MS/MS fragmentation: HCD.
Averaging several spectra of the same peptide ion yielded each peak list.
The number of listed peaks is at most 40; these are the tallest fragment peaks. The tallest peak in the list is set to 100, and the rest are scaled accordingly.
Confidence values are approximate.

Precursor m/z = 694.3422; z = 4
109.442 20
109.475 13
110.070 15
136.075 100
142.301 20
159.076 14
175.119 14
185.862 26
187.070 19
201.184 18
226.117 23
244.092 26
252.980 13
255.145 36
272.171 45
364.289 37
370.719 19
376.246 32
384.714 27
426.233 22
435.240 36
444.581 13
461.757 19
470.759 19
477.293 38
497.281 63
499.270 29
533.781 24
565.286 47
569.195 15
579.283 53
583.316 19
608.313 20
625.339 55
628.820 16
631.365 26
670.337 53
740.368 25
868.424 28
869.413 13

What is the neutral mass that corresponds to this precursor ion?
Computed: 2773.340 Da. Method: (m/z − 1.00728) × 4.

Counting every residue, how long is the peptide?
The peptide is 24 residues long.

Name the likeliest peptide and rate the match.
(itraq8)-ATPGHTAGC(cam)VTYVTGEGADQPQPR, probability 99%

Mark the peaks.
175.119 (y1); 272.171 (y2); 497.281 (y4); 625.339 (y5); 740.368 (y6); 868.424 (y8); 376.246 (b1); 477.293 (b2); 631.365 (b4); 384.714 (b5 2+); 435.240 (b6 2+); 470.759 (b7 2+); 499.270 (b8 2+); 579.283 (b9 2+); 628.820 (b10 2+); 255.145 (y2-NH3); 608.313 (y5-NH3); 426.233 (b6-H2O 2+); 461.757 (b7-H2O 2+); 670.337 (b11-H2O 2+); 159.076 (internal-TG); 187.070 (internal-GE); 226.117 (internal-QP); 244.092 (internal-DQ); 110.070 (H immonium); 136.075 (Y immonium)

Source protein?
Persulfide dioxygenase ETHE1 homolog, mitochondrial (GLY3, Q9C8L4), residues 162 to 185.

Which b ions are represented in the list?
b1, b2, b4, b5, b6, b7, b8, b9 and b10.